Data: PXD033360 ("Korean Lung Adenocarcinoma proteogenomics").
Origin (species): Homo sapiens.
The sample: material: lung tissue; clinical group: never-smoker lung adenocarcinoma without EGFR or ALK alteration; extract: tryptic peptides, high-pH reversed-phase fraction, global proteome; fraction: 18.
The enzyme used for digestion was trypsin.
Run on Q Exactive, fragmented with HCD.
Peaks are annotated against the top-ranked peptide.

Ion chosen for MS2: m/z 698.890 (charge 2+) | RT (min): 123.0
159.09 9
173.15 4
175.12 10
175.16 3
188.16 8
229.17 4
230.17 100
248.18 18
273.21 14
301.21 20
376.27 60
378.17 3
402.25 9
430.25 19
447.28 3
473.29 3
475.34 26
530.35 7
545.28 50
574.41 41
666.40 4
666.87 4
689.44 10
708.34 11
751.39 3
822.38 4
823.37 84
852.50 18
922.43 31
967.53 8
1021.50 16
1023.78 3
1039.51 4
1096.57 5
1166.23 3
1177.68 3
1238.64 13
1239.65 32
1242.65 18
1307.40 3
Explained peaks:
y1	376.27
y2	475.34
y3	574.41
y4	689.44
y5	852.50
y6	967.53
y7	1096.57
b1	301.21
b2	430.25
b3	545.28
b4	708.34
b5	823.37
b6	922.43
b7	1021.50
a1	273.21
a2	402.25
int. YDV	378.17
cleaved tag	230.17
First choice: [TMT6plex]-AEDYDVVK[TMT6plex]
Estimated probability: 0.99
Modifications: a TMT 6/10/11-plex tag on the N-terminus and a TMT 6/10/11-plex tag on K8
Molecular formula: C57[13C]8H103N11[15N]2O20
Intensity explained: 76%
Bonds covered: 7 of 7
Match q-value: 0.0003
Organism: Homo sapiens
Neutral mass: 1395.765 Da
Residues whose order the peaks leave open: none